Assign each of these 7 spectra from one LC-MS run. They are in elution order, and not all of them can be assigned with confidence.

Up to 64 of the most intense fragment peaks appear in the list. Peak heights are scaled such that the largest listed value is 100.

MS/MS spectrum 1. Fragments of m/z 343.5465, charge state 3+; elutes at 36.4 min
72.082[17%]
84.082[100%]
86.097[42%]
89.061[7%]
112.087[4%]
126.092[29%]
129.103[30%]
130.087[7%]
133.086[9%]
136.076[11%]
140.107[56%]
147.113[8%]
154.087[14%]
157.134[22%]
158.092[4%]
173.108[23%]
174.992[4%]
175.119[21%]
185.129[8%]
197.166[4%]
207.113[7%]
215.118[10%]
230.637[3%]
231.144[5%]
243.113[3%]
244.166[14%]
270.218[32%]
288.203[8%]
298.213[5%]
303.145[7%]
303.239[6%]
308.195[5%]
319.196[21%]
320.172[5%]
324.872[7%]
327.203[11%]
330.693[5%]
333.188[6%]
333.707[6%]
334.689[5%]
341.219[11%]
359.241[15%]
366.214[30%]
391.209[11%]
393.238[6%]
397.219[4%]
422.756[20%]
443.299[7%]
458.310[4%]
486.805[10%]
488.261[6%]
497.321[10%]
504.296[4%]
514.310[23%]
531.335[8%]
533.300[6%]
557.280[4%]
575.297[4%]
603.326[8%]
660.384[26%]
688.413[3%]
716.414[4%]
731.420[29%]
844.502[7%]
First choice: K(prop)LAYRPPK (0.60); alternatively (prop)-KLAYRPPK (0.30)
Same sequence; the site is what is uncertain.
Peak assignments for the leading candidate: 147.113: y1 +K | 244.166: y2 +P | 341.219: y3 +P | 497.321: y4 +R | 660.384: y5 +Y | 330.693: y5^2+ | 731.420: y6 +A | 366.214: y6^2+ | 844.502: y7 +L | 422.756: y7^2+ | 298.213: b2 +K(prop)L | 185.129: b3^2+ +A | 688.413: b5 +YR | 393.238: b6^2+ +P | 129.103: y1-18 | 130.087: y1-17 | 157.134: a1 | 270.218: a2 | 391.209: internal AYR | 488.261: internal AYRP | 504.296: internal LAYR | 84.082: imm(K-17) | 86.097: imm(L/I) | 112.087: imm(R-17) | 136.076: imm(Y)

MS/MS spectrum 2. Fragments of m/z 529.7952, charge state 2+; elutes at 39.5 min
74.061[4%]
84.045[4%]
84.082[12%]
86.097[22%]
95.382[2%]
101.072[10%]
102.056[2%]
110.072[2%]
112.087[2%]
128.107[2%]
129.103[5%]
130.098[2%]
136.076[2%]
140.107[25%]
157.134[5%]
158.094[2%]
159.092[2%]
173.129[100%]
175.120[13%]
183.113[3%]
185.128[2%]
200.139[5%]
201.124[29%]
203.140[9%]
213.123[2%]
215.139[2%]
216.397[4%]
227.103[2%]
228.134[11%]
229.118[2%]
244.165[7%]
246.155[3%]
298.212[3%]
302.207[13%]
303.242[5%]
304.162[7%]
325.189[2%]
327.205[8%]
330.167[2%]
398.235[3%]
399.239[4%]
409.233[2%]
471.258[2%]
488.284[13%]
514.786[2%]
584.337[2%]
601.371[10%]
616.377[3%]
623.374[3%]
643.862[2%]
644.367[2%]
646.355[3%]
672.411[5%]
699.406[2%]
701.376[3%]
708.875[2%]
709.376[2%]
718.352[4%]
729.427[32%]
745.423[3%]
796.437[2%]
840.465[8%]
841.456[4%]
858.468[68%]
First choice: TVEGALK(prop)ER (0.90)
Peak assignments: 175.120: y1 +R | 304.162: y2 +E | 488.284: y3 +K(prop) | 601.371: y4 +L | 672.411: y5 +A | 729.427: y6 +G | 858.468: y7 +E | 201.124: b2 +TV | 330.167: b3 +E | 158.094: y1-17 | 471.258: y3-17 | 584.337: y4-17 | 840.465: y7-18 | 183.113: b2-18 | 74.061: a1 | 173.129: a2 | 157.134: internal AL-28 | 185.128: internal AL | 229.118: internal VE | 298.212: internal LK(prop) | 84.045: imm(E-18) | 86.097: imm(L/I) | 102.056: imm(E) | 112.087: imm(R-17)

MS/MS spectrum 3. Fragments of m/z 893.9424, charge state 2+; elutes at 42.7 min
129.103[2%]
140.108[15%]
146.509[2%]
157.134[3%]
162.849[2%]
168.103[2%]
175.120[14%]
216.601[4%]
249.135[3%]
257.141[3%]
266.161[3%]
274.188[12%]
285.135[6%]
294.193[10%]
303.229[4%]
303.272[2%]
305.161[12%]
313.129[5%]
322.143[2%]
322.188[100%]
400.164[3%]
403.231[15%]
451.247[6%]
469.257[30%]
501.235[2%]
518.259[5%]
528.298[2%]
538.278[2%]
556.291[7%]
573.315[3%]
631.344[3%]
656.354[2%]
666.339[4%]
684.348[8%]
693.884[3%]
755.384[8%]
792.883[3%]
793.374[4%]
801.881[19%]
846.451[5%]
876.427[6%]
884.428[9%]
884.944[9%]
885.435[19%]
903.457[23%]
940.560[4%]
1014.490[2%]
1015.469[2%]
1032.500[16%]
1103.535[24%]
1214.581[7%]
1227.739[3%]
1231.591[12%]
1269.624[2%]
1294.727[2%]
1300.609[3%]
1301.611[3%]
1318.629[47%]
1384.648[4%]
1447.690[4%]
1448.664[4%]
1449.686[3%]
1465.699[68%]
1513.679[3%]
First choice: K(prop)HFSQAEGSQLDEVR (0.90)
Peak assignments: 175.120: y1 +R | 274.188: y2 +V | 403.231: y3 +E | 518.259: y4 +D | 631.344: y5 +L | 903.457: y8 +GSQ | 1032.500: y9 +E | 1103.535: y10 +A | 1231.591: y11 +Q | 1318.629: y12 +S | 1465.699: y13 +F | 801.881: y14^2+ +H | 322.188: b2 +K(prop)H | 469.257: b3 +F | 556.291: b4 +S | 684.348: b5 +Q | 755.384: b6 +A | 884.428: b7 +E | 1269.624: b11 | 1384.648: b12 +D | 501.235: y4-17 | 1014.490: y9-18 | 1015.469: y9-17 | 1300.609: y12-18 | 1301.611: y12-17 | 1447.690: y13-18 | 1448.664: y13-17 | 792.883: y14-18^2+ | 793.374: y14-17^2+ | 305.161: b2-17 | 451.247: b3-18 | 538.278: b4-18 | 666.339: b5-18 | 157.134: a1 | 294.193: a2 | 528.298: a4 | 656.354: a5 | 884.944: parent-18^2+ | 885.435: parent-17^2+ | 257.141: internal HF-28 | 285.135: internal HF

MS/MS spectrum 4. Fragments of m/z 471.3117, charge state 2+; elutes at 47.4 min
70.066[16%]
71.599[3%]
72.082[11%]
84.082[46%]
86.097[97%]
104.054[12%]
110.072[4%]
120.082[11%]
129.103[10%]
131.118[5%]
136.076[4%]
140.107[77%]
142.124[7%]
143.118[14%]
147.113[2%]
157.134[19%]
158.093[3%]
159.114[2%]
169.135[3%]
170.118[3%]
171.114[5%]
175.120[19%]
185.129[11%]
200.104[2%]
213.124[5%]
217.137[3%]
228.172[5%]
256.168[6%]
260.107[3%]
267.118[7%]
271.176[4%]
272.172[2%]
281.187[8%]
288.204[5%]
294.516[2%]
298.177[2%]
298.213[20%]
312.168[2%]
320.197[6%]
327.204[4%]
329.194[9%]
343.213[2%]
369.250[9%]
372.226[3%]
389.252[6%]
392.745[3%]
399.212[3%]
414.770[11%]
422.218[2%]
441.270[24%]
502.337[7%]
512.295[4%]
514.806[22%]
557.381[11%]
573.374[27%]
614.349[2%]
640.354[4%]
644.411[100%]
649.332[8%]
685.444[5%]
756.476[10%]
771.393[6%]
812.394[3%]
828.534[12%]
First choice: LK(prop)AAITIR (0.90)
Peak assignments: 175.120: y1 +R | 288.204: y2 +I | 389.252: y3 +T | 502.337: y4 +I | 573.374: y5 +A | 644.411: y6 +A | 828.534: y7 +K(prop) | 414.770: y7^2+ | 298.213: b2 +LK(prop) | 369.250: b3 +A | 158.093: y1-17 | 271.176: y2-17 | 372.226: y3-17 | 281.187: b2-17 | 157.134: internal AI-28 | 185.129: internal AI | 228.172: internal K(prop)A-28 | 256.168: internal K(prop)A | 327.204: internal K(prop)AA | 86.097: imm(L/I)

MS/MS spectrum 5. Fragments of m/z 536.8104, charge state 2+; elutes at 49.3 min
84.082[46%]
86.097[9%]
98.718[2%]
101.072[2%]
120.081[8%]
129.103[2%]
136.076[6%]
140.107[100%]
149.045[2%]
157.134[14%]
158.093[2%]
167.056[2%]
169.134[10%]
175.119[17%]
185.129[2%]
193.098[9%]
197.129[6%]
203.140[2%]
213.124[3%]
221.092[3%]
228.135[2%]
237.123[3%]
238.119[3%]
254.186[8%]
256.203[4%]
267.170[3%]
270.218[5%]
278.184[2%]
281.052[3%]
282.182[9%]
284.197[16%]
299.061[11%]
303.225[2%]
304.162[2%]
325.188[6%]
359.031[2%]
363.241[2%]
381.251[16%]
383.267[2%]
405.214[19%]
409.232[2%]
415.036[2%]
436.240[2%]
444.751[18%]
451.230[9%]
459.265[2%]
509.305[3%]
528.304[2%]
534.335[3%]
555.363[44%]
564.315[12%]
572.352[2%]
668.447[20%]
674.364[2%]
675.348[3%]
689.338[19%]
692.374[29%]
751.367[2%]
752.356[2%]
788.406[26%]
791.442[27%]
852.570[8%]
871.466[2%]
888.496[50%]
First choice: K(prop)PVQIFER (0.65); alternatively (prop)-KPVQIFER (0.25)
Same sequence; the site is what is uncertain.
Peak assignments for the leading candidate: 175.119: y1 +R | 304.162: y2 +E | 451.230: y3 +F | 564.315: y4 +I | 692.374: y5 +Q | 791.442: y6 +V | 888.496: y7 +P | 444.751: y7^2+ | 282.182: b2 +K(prop)P | 381.251: b3 +V | 509.305: b4 +Q | 158.093: y1-17 | 674.364: y5-18 | 675.348: y5-17 | 871.466: y7-17 | 436.240: y7-17^2+ | 363.241: b3-18 | 157.134: a1 | 254.186: a2 | 528.304: parent-17^2+ | 325.188: internal PVQ | 86.097: imm(L/I) | 101.072: imm(Q) | 120.081: imm(F)

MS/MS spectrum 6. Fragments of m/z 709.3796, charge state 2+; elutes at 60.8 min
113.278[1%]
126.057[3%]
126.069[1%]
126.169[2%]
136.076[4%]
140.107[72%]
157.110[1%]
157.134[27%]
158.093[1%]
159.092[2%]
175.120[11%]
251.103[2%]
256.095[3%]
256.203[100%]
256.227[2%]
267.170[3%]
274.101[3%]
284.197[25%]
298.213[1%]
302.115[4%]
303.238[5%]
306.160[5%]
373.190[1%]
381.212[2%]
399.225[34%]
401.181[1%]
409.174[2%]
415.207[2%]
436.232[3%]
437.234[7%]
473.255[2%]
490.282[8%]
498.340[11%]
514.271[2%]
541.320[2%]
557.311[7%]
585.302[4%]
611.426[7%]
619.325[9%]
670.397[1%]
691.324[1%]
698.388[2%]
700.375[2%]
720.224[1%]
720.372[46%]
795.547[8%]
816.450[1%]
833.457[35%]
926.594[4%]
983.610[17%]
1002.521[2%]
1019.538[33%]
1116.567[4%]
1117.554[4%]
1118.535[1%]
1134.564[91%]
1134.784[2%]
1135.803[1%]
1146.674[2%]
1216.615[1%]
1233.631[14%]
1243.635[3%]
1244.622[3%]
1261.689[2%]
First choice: K(prop)VDWLTEK(prop)MR (0.85); alternatively (prop)-KVDWLTEK(prop)MR (0.05)
Same sequence; the site is what is uncertain.
Peak assignments for the leading candidate: 175.120: y1 +R | 306.160: y2 +M | 490.282: y3 +K(prop) | 619.325: y4 +E | 720.372: y5 +T | 833.457: y6 +L | 1019.538: y7 +W | 1134.564: y8 +D | 1233.631: y9 +V | 284.197: b2 +K(prop)V | 399.225: b3 +D | 585.302: b4 +W | 698.388: b5 +L | 1243.635: b9 | 157.110: y1-18 | 158.093: y1-17 | 473.255: y3-17 | 1216.615: y9-17 | 267.170: b2-17 | 381.212: b3-18 | 157.134: a1 | 256.203: a2 | 557.311: a4 | 670.397: a5 | 700.375: parent-18^2+ | 302.115: internal DW | 401.181: internal VDW | 514.271: internal VDWL | 159.092: imm(W)

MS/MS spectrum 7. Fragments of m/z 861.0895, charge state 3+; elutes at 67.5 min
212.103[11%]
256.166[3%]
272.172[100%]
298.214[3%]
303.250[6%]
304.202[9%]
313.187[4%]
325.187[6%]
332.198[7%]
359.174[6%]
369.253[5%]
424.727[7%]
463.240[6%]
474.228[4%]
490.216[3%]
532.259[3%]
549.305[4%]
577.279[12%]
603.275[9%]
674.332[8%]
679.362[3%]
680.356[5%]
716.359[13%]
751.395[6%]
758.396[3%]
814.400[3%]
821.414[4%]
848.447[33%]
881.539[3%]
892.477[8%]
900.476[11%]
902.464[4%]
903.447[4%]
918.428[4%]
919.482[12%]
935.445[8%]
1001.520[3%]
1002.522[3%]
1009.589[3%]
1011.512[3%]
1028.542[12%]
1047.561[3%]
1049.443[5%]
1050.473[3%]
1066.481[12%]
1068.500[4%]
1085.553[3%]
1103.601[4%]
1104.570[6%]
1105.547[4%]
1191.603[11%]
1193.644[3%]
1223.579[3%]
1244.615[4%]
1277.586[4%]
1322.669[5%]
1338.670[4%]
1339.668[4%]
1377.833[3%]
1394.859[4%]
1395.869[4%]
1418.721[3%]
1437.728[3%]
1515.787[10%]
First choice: K(prop)FMNPFNMPNLYQK(prop)LESDPR (0.80); alternatively (prop)-KFMNPFNMPNLYQK(prop)LESDPR (0.10)
Same sequence; the site is what is uncertain.
Peak assignments for the leading candidate: 272.172: y2 +PR | 474.228: y4 +SD | 603.275: y5 +E | 716.359: y6 +L | 900.476: y7 +K(prop) | 1028.542: y8 +Q | 1191.603: y9 +Y | 1418.721: y11 +NL | 1515.787: y12 +P | 758.396: y12^2+ | 332.198: b2 +K(prop)F | 463.240: b3 +M | 577.279: b4 +N | 674.332: b5 +P | 821.414: b6 +F | 935.445: b7 +N | 1066.481: b8 +M | 1277.586: b10 +PN | 1011.512: y8-17 | 918.428: b7-17 | 1049.443: b8-17 | 304.202: a2 | 212.103: internal NP | 298.214: internal K(prop)L | 313.187: internal QK(prop) | 325.187: internal PNL | 359.174: internal NPF | 490.216: internal FMNP

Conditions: The sample originates from Homo sapiens. The proteins were cleaved with trypsin. MS instrument: Q Exactive HF | fragmentation: HCD.